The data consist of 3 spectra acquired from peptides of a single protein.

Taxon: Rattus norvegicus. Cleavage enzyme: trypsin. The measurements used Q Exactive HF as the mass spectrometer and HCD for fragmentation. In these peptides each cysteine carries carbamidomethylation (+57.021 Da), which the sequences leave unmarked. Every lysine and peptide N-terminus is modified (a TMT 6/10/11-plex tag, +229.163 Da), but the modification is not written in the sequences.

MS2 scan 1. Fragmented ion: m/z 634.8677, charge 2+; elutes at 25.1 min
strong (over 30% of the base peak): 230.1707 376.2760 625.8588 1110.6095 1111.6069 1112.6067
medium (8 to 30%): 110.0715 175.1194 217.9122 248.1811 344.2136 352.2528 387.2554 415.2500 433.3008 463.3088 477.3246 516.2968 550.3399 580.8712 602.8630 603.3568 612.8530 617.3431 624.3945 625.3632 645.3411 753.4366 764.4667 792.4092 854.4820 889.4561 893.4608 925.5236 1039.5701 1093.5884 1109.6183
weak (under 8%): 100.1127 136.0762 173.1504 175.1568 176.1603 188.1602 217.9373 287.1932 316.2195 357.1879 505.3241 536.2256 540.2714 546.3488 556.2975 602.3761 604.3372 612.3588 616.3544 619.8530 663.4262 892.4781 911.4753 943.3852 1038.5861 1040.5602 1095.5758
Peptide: NATEFTK
Match probability: 99%
Alternative assignments: -
Fragment assignments:
y1 376.28
y2 477.32
y3 624.39
y4 753.44
y5 854.48
y6 925.52
b1 344.21
b2 415.25
b3 516.30
b4 645.34
b5 792.41
b6 893.46
a1 316.22
a2 387.26
a4 617.34
p-H2O++ 625.86
cleaved tag 230.17

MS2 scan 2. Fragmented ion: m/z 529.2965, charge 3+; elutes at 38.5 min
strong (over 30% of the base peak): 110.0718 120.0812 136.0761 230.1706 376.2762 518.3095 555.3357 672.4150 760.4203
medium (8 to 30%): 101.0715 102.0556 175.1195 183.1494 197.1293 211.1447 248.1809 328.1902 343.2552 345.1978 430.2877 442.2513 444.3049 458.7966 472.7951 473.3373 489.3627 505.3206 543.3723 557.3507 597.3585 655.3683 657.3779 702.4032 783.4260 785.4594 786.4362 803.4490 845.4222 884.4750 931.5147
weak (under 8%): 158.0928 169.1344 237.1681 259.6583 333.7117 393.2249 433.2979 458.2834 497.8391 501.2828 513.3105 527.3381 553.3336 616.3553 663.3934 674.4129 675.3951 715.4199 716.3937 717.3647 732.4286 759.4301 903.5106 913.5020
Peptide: DPLFTQHPVFR
Match probability: 99%
Alternative assignments: -
Fragment assignments:
y1 175.12
y4 518.31
y4++ 259.66
y5 655.37
y5++ 328.19
y6 783.43
y7 884.48
b1 345.20
b2 442.25
b3 555.34
b4 702.40
b5 803.45
b6 931.51
y1-NH3 158.09
y4-NH3 501.28
b6-H2O 913.50
a3 527.34
a4 674.41
a6 903.51
internal-PV-CO 169.13
internal-PL-CO 183.15
internal-PV 197.13
internal-PL 211.14
imm(Q) 101.07
imm(H) 110.07
imm(F) 120.08
cleaved tag 230.17

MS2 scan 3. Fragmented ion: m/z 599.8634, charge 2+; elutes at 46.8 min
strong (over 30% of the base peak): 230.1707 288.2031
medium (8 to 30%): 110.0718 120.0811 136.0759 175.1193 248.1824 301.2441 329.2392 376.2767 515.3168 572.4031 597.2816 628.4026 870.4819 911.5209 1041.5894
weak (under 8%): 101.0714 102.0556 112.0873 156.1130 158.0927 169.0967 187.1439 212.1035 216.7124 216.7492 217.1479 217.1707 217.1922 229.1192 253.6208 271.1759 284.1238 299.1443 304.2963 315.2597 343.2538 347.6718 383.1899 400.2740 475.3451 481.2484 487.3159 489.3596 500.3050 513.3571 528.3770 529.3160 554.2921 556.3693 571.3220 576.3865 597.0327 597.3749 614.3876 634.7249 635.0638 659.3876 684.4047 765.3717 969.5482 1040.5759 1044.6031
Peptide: VWIPADLR
Match probability: 98%
Alternative assignments: -
Fragment assignments:
y1 175.12
y2 288.20
y5 571.32
y6 684.40
y7 870.48
b1 329.24
b2 515.32
b3 628.40
b6 911.52
y1-NH3 158.09
y2-NH3 271.18
y5-NH3 554.29
a1 301.24
internal-PA 169.10
internal-DL 229.12
internal-PAD 284.12
imm(R-NH3) 112.09
cleaved tag 230.17

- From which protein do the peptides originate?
  Peroxisomal ATPase PEX1 (Pex1, D3ZZB2).

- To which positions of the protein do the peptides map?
  NATEFTK (395-401), VWIPADLR (411-418), DPLFTQHPVFR (1168-1178).

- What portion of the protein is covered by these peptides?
  They cover 2% of the protein, 26 of its 1292 residues.